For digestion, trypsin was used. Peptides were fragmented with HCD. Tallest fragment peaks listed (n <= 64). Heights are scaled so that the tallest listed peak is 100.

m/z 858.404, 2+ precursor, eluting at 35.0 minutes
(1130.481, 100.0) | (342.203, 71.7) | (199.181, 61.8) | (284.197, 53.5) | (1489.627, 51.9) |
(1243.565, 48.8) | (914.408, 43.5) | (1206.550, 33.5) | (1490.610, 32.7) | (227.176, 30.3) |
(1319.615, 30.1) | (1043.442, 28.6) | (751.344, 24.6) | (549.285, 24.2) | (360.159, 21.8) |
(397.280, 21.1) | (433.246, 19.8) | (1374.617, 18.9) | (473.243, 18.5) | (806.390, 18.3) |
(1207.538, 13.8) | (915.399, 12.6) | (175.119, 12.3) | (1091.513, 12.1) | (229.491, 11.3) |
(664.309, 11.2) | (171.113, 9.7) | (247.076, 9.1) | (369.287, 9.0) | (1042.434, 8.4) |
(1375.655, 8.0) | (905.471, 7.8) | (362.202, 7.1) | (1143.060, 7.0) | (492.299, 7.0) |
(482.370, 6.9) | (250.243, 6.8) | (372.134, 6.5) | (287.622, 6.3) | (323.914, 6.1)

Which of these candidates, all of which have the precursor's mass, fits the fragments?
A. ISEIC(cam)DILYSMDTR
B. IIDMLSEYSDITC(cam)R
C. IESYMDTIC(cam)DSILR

Choice B, IIDMLSEYSDITC(cam)R.

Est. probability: 99%
Ions assigned:
  175.119 y1
  549.285 y4
  664.309 y5
  751.344 y6
  914.408 y7
  1043.442 y8
  1130.481 y9
  1243.565 y10
  1374.617 y11
  1489.627 y12
  227.176 b2
  342.203 b3
  473.243 b4
  199.181 a2
  247.076 internal DM
  360.159 internal IDM
Apparently also in the isolation window: GIILLDADVC(cam)NVANTK, 2+, precursor 858.46. Ions: b2 171.113, b3 284.197, y3 362.202, b4 397.280, y7 806.390, y10 1091.513, y11 1206.550